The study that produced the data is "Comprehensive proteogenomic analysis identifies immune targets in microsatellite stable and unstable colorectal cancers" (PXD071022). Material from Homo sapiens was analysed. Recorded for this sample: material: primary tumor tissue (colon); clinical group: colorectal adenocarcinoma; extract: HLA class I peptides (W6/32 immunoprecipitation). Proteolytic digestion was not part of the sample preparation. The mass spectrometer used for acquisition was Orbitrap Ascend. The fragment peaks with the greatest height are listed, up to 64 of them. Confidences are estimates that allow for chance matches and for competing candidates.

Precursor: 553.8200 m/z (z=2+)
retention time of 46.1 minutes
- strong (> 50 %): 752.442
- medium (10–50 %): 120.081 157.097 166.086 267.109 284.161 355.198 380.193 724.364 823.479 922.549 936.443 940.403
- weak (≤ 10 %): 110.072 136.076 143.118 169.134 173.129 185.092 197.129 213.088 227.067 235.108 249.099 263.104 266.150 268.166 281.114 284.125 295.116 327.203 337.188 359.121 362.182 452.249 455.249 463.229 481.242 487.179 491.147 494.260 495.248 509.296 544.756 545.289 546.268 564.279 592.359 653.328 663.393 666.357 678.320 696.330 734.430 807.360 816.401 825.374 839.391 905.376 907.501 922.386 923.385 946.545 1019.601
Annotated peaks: y8 = 752.442, y9 = 823.479, y10 = 922.549, y11 = 1019.601, b2 = 185.092, b3 = 284.161, b4 = 355.198, b5 = 452.249, b10 = 946.545, b11^2 = 509.296, b3-H2O = 266.150, b4-H2O = 337.188, a2 = 157.097, a4 = 327.203, internal PV-CO = 169.134, internal PV = 197.129, internal PVA = 268.166, internal PVAPAR = 592.359
Peptide: SPVAPARGPLAA 99%
Mods: none; Elemental formula: C49H83N15O14; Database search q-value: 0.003; Taxon: Homo sapiens; Stretches of unproven order: A6-L10
Apparently also in the isolation window: EHITTNEDF [z=2] - y1 = 166.086, b2 = 267.109, y2 = 281.114, b3 = 380.193, b4 = 481.242, b6 = 696.330, b7 = 825.374, b8 = 940.403